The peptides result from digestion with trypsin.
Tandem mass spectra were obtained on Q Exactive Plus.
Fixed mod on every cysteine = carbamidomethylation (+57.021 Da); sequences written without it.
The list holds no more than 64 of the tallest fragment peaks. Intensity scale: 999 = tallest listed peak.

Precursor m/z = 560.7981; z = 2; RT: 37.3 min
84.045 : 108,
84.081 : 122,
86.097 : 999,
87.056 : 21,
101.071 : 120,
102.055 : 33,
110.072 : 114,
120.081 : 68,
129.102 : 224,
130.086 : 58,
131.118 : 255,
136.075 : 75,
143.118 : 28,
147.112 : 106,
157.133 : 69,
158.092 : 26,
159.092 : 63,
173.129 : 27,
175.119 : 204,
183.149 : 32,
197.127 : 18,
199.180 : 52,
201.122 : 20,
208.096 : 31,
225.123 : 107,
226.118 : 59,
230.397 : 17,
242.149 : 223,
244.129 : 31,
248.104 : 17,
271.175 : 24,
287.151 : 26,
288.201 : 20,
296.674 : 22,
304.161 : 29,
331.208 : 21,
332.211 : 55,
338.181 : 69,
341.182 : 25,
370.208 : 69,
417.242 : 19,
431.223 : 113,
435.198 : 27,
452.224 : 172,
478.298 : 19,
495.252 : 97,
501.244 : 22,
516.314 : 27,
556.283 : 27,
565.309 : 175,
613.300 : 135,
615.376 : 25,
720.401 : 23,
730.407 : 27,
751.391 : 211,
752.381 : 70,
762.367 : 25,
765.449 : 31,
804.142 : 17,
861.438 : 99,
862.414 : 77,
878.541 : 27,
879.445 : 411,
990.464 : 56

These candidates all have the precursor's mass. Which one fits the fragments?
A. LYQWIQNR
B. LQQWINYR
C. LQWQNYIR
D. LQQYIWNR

B, LQQWINYR.

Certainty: 99%
Peak annotations: imm. Q-NH3 (84.045), imm. L/I (86.097), imm. N (87.056), imm. Q (101.071), imm. Y (136.075), y1-NH3 (158.092), imm. W (159.092), y1 (175.119), b2-NH3 (225.123), b2 (242.149), y2 (338.181), b3 (370.208), y3-NH3 (435.198), y3 (452.224), b4 (556.283), y4 (565.309), y5 (751.391), y6-NH3 (862.414), y6 (879.445)